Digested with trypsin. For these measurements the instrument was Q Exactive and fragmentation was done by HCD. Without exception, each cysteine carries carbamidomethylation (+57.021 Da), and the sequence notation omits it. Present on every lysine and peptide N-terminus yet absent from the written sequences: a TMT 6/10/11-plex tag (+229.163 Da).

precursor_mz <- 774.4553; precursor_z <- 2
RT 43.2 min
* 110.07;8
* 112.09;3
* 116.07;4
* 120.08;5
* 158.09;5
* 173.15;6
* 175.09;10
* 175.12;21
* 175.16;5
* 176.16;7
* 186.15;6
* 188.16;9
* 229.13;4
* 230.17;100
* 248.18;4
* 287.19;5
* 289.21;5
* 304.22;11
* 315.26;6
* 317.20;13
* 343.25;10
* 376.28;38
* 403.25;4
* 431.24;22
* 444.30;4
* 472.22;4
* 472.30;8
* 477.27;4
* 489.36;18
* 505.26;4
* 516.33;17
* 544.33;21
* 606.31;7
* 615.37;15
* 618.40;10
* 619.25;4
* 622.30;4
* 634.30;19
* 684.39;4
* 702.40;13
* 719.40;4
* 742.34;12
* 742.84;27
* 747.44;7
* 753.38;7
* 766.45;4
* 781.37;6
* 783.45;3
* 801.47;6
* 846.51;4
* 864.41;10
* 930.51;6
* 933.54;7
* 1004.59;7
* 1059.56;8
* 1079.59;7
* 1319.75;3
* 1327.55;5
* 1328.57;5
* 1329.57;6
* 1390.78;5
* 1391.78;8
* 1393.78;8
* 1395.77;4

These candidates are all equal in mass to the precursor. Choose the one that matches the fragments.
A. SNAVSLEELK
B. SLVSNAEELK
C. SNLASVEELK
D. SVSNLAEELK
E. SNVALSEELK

The peptide is SNLASVEELK (C).

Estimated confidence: 99%
Peak labels:
230.17 → whole tag
289.21 → a1
317.20 → b1
376.28 → y1
403.25 → a2
431.24 → b2
489.36 → y2
516.33 → a3
544.33 → b3
615.37 → b4
618.40 → y3
684.39 → b5-H2O
702.40 → b5
747.44 → y4
783.45 → b6-H2O
801.47 → b6
846.51 → y5
930.51 → b7
933.54 → y6
1004.59 → y7
1059.56 → b8